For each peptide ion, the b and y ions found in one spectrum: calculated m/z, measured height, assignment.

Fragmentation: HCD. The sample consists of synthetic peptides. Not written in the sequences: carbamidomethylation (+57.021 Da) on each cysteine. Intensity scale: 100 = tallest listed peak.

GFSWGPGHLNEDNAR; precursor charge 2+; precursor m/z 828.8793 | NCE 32
175.1190 16 y1
205.0972 17 b2
246.1561 6 y2
292.1292 21 b3
360.1990 50 y3
416.2014 1 y7(2+)
475.2259 18 y4
478.2085 1 b4
484.7309 31 y8(2+)
513.2416 10 y9(2+)
535.2300 5 b5
561.7679 84 y10(2+)
590.2787 100 y11(2+)
604.2686 15 y5
683.3184 38 y12(2+)
689.3042 1 b7
718.3115 65 y6
726.8344 34 y13(2+)
800.3686 4 y14(2+)
826.3631 12 b8
831.3955 68 y7
939.4471 6 b9
968.4544 30 y8
1025.4760 23 y9
1053.4901 2 b10
1122.5287 81 y10
1179.5502 85 y11
1182.5327 2 b11
1297.5596 5 b12
1365.6294 10 y12
1411.6025 2 b13
1452.6615 5 y13

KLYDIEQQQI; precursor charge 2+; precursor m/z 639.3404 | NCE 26
132.1019 15 y1
242.1863 13 b2
260.1605 39 y2
381.7053 8 b6(2+)
388.2191 16 y3
405.2496 31 b3
445.7346 22 b7(2+)
509.7638 40 b8(2+)
516.2776 10 y4
520.2766 29 b4
573.7931 35 b9(2+)
633.3607 100 b5
645.3203 8 y5
758.4043 3 y6
762.4033 81 b6
873.4312 11 y7
890.4618 78 b7
1018.5204 84 b8
1036.4945 3 y8
1146.5790 26 b9

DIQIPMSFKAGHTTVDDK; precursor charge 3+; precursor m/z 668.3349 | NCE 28
147.1128 8 y1
229.1183 21 b2
262.1397 13 y2
357.1768 48 b3
377.1667 2 y3
653.3253 4 y12(2+)
663.3372 3 b12(2+)
767.3719 100 y14(2+)
815.3893 7 y7
823.9140 17 y15(2+)
872.4108 11 y8
887.9432 22 y16(2+)
943.4479 8 y9

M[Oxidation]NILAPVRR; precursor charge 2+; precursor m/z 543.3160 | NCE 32
175.1190 100 y1
262.0856 72 b2
264.1743 6 y4(2+)
299.6928 9 y5(2+)
331.2201 3 y2
356.2348 16 y6(2+)
375.1697 66 b3
412.7769 14 y7(2+)
469.7983 11 y8(2+)
488.2537 12 b4
527.3412 58 y4
598.3784 40 y5
711.4624 46 y6
824.5465 9 y7
911.5131 15 b8
938.5894 5 y8

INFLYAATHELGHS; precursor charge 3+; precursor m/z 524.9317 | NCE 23
106.0499 1 y1
207.1108 1 y4(2+)
228.1343 58 b2
243.1088 1 y2
300.1302 2 y3
340.1616 1 y6(2+)
375.2027 19 b3
390.6854 2 y7(2+)
413.2143 1 y4
426.2039 5 y8(2+)
461.7225 17 y9(2+)
488.2867 3 b4
516.2691 1 b9(2+)
542.2569 1 y5
543.2542 79 y10(2+)
599.7962 38 y11(2+)
651.3501 1 b5
673.3304 100 y12(2+)
679.3158 2 y6
730.3519 42 y13(2+)
780.3635 1 y7
851.4006 2 y8
922.4377 2 y9
1085.5011 2 y10
1160.5735 1 b10
1198.5851 1 y11

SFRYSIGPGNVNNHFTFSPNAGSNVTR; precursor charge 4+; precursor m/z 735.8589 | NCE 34
175.1190 19 y1
235.1077 3 b2
276.1666 16 y2
352.6879 1 y7(2+)
375.2350 13 y3
391.2088 9 b3
406.2085 1 b7(2+)
409.7094 1 y8(2+)
458.2358 39 y9(2+)
483.2456 3 b9(2+)
489.2780 25 y4
501.7518 4 y10(2+)
515.2515 1 b14(3+)
540.2671 3 b10(2+)
554.2722 5 b4
576.3100 36 y5
589.8013 5 b11(2+)
633.3315 100 y6
641.3042 14 b5
646.8228 2 b12(2+)
703.8442 3 b13(2+)
704.3686 63 y7
754.3882 28 b6
770.0347 2 b21(3+)
772.3737 24 b14(2+)
811.4097 36 b7
818.4115 42 y8
845.9079 17 b15(2+)
896.4317 21 b16(2+)
915.4643 22 y9
965.4839 6 b9
969.9659 9 b17(2+)
1002.4963 5 y10
1013.4819 15 b18(2+)
1079.5269 7 b10
1119.0298 3 b20(2+)
1149.5647 2 y11
1178.5953 4 b11
1250.6124 2 y12
1292.6382 4 b12
1397.6808 1 y13
1406.6812 7 b13

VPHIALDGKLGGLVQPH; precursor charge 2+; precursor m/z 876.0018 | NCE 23
156.0768 8 y1
197.1284 1 b2
253.1295 53 y2
334.1874 10 b3
381.1881 8 y3
447.2714 10 b4
480.2565 3 y4
518.3085 6 b5
593.3406 1 y5
631.3926 7 b6
650.3621 2 y6
707.3835 6 y7
709.4117 2 y14(2+)
746.4196 11 b7
749.9407 11 b15(2+)
777.9412 100 y15(2+)
798.4670 6 b16(2+)
803.4410 2 b8
820.4676 6 y8
826.4676 19 y16(2+)
931.5359 6 b9
948.5625 2 y9
1005.5840 13 y10
1044.6200 4 b10
1101.6415 1 b11
1120.6110 8 y11
1233.6949 6 y12
1271.7471 2 b13
1304.7321 15 y13
1370.8154 8 b14
1417.8162 4 y14
1498.8740 22 b15
1554.8751 2 y15

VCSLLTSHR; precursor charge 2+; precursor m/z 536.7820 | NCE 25
175.1190 3 y1
260.1064 41 b2
312.1779 3 y2
347.1384 12 b3
399.2099 11 y3
407.2325 10 y7(2+)
460.2224 3 b4
487.2478 51 y8(2+)
500.2576 28 y4
613.3416 32 y5
726.4257 17 y6
813.4577 100 y7
973.4884 10 y8

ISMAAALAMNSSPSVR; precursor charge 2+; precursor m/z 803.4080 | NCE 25
175.1190 13 y1
201.1234 7 b2
403.2010 12 b4
458.2722 40 y4
474.2381 7 b5
545.2752 36 b6
632.3362 22 y6
658.3593 24 b7
729.3964 25 b8
746.3792 41 y7
877.4196 80 y8
948.4567 100 y9
1061.5408 67 y10
1132.5779 47 y11
1148.5438 6 b12
1203.6150 25 y12
1274.6521 7 y13

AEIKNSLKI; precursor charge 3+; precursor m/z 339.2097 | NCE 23
132.1019 14 y1
201.0870 32 b2
230.6601 3 y4(2+)
260.1969 23 y2
351.7291 37 y6(2+)
373.2809 5 y3
408.2711 100 y7(2+)
460.3130 12 y4
472.7924 26 y8(2+)
574.3559 36 y5
702.4509 28 y6

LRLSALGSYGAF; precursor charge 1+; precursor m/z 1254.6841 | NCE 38
166.0863 27 y1
237.1234 26 y2
270.1924 100 b2
294.1448 16 y3
383.2765 15 b3
457.2082 14 y4
470.3085 21 b4
541.3456 32 b5
654.4297 17 b6
711.4512 13 b7
1018.5680 18 b10
1089.6051 30 b11
1141.6000 13 y11